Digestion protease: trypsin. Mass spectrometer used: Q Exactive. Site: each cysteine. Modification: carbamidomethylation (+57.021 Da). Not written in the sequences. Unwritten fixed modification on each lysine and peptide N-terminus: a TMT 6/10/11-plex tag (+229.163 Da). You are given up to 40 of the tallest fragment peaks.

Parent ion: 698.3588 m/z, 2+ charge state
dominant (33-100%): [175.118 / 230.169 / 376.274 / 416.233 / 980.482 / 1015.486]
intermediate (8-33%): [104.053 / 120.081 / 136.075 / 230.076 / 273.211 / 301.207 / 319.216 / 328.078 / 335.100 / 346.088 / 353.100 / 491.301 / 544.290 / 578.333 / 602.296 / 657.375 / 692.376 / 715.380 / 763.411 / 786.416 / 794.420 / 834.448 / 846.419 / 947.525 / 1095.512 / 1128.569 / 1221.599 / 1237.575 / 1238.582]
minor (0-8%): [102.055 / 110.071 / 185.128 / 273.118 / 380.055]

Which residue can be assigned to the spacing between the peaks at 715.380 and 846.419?
The spacing comes out at 131.039. That corresponds to methionine (M), residue mass 131.040.

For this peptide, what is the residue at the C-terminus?
It is arginine (R).

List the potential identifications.
AN[Deamidated]GEIMFLDR
How sure: 99%

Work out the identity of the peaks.
175.118  y1
794.420  y6
980.482  y8
1095.512  y9
301.207  b1
416.233  b2
602.296  b4
715.380  b5
846.419  b6
1221.599  b9
273.118  y2-NH3
273.211  a1
102.055  Imm-E
104.053  Imm-M
120.081  Imm-F
230.169  intact tag